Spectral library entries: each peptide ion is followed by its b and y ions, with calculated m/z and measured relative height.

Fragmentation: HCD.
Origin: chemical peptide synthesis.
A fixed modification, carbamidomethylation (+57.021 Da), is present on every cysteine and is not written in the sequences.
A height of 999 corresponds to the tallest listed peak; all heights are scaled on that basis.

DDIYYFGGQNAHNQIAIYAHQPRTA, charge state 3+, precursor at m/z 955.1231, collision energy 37
231.061 417 b2
344.145 999 b3
347.204 43 y3
355.191 52 y6(2+)
444.257 615 y4
472.241 35 y8(2+)
507.209 152 b4
528.783 21 y9(2+)
564.301 62 y10(2+)
572.315 304 y5
670.272 25 b5
709.374 285 y6
741.894 15 y13(2+)
780.411 339 y7
810.424 75 y14(2+)
845.942 20 y15(2+)
902.964 21 y16(2+)
943.474 401 y8
995.504 30 y18(2+)
1024.014 60 y19(2+)
1056.558 217 y9
1097.549 66 y20(2+)
1127.596 385 y10
1179.080 28 y21(2+)
1240.680 140 y11
1368.738 85 y12
1482.781 52 y13

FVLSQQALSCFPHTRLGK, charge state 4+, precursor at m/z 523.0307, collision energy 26
147.113 11 y1
159.113 4 y3(2+)
204.134 13 y2
247.144 211 b2
317.218 12 y3
356.217 9 y6(2+)
360.228 92 b3
401.541 17 y10(3+)
404.743 34 y7(2+)
439.236 67 y11(3+)
447.260 50 b4
462.915 16 y12(3+)
473.319 14 y4
478.277 37 y8(2+)
505.601 11 y13(3+)
548.288 20 y14(3+)
558.293 128 y9(2+)
574.367 21 y5
575.319 97 b5
577.298 22 y15(3+)
601.809 827 y10(2+)
614.993 93 y16(3+)
648.337 22 b17(3+)
658.351 999 y11(2+)
693.869 604 y12(2+)
703.377 151 b6
711.426 14 y6
757.898 118 y13(2+)
774.414 87 b7
808.479 114 y7
821.928 21 y14(2+)
865.444 38 y15(2+)
955.547 21 y8
1115.578 6 y9
1202.610 7 y10

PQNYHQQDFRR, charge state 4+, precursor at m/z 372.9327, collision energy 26
166.114 4 y2(2+)
175.119 84 y1
226.119 55 b2
239.648 999 y3(2+)
297.161 11 y4(2+)
320.646 18 b5(2+)
329.502 29 y7(3+)
331.220 3 y2
340.162 51 b3
361.191 35 y5(2+)
383.856 18 y8(3+)
384.675 29 b6(2+)
421.871 17 y9(3+)
425.220 149 y6(2+)
438.871 3 b10(3+)
448.704 18 b7(2+)
464.557 9 y10(3+)
478.288 11 y3
493.749 98 y7(2+)
503.225 29 b4
506.218 121 b8(2+)
575.281 46 y8(2+)
593.315 5 y4
632.302 28 y9(2+)
640.284 24 b5
768.342 7 b6

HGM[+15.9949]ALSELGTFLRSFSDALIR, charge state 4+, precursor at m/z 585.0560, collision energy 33
175.119 91 y1
263.626 45 b5(2+)
307.142 69 b6(2+)
401.287 35 y3
413.160 231 b4
472.324 102 y4
526.244 205 b5
589.338 144 y10(2+)
613.276 72 b6
662.872 160 y11(2+)
674.383 52 y6
713.396 238 y12(2+)
741.907 999 y13(2+)
798.449 287 y14(2+)
862.970 90 y15(2+)
906.486 129 y16(2+)

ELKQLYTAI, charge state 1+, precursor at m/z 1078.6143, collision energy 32
203.139 32 y2
243.134 85 b2
371.229 230 b3
467.250 44 y4
499.287 999 b4
612.372 645 b5
775.435 351 b6
836.488 201 y7
876.483 179 b7
947.520 195 b8

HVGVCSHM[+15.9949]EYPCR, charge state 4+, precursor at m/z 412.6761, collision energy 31
175.119 245 y1
216.605 146 y3(2+)
237.135 451 b2
294.156 104 b3
335.150 171 y2
389.177 252 b7(2+)
393.224 125 b4
432.202 999 y3
462.694 279 b8(2+)
527.216 384 b9(2+)
553.255 21 b5
640.287 21 b6
724.308 16 y5
777.346 21 b7

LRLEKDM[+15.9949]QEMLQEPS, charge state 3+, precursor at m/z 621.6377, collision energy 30
106.050 62 y1
203.103 999 y2
270.192 19 b2
332.145 15 y3
512.319 56 b4
580.292 57 b9(2+)
645.813 102 b10(2+)
702.355 104 b11(2+)
755.441 17 b6
766.384 98 b12(2+)
830.905 110 b13(2+)
1030.535 11 b8
1159.578 16 b9
1403.702 9 b11

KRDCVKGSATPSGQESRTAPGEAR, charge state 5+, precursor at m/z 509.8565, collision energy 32
175.119 94 y1
200.619 22 b3(2+)
246.156 301 y2
265.140 284 y5(2+)
285.203 20 b2
330.168 17 b5(2+)
368.526 50 b10(3+)
375.199 24 y3
394.216 64 b6(2+)
400.230 35 b3
400.877 56 b11(3+)
422.727 33 b7(2+)
429.233 14 y8(2+)
429.887 22 b12(3+)
432.220 141 y4
448.894 22 b13(3+)
466.243 33 b8(2+)
472.749 338 y9(2+)
481.571 394 y14(3+)
501.761 262 b9(2+)
529.273 385 y5
537.270 565 y10(2+)
552.285 999 b10(2+)
600.310 26 y6
600.811 21 b11(2+)
601.300 290 y11(2+)
615.639 22 b17(3+)
629.810 820 y12(2+)
644.327 82 b12(2+)
649.322 34 b18(3+)
659.329 94 b5
672.838 59 b13(2+)
673.001 50 b19(3+)
673.326 939 y13(2+)
701.358 64 y7
721.853 473 y14(2+)
787.424 41 b6
844.446 17 b7

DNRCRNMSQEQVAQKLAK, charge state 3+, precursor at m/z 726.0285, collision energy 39
147.113 999 y1
218.150 571 y2
331.234 186 y3
386.178 159 b3
581.746 269 b9(2+)
646.267 615 b10(2+)
702.310 223 b5
710.296 874 b11(2+)
759.830 501 b12(2+)
795.349 805 b13(2+)
859.378 486 b14(2+)
923.426 296 b15(2+)

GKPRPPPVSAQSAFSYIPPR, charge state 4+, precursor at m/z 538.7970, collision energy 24
175.119 49 y1
185.116 92 y3(2+)
186.124 47 b2
241.658 39 y4(2+)
272.172 31 y2
317.195 4 b6(2+)
323.190 21 y5(2+)
365.722 8 b7(2+)
366.706 30 y6(2+)
369.224 999 y3
372.549 12 b11(3+)
401.560 39 b12(3+)
415.256 19 b8(2+)
425.239 23 b13(3+)
439.278 11 b4
440.240 49 y7(2+)
458.772 14 b9(2+)
474.261 13 b14(3+)
482.309 341 y4
494.290 42 b10(2+)
503.272 63 b15(3+)
557.626 5 b16(3+)
558.320 81 b11(2+)
583.304 4 y10(2+)
595.321 3 b17(3+)
601.836 145 b12(2+)
618.822 12 y11(2+)
637.354 494 b13(2+)
645.372 253 y5
656.355 8 y18(3+)
662.338 25 y12(2+)
710.888 189 b14(2+)
732.404 315 y6
754.404 220 b15(2+)
760.399 5 y14(2+)
829.504 10 b8
835.936 248 b16(2+)
879.472 129 y7
892.478 27 b17(2+)
950.509 5 y8
987.573 10 b10
1037.542 9 y9
1273.701 5 b13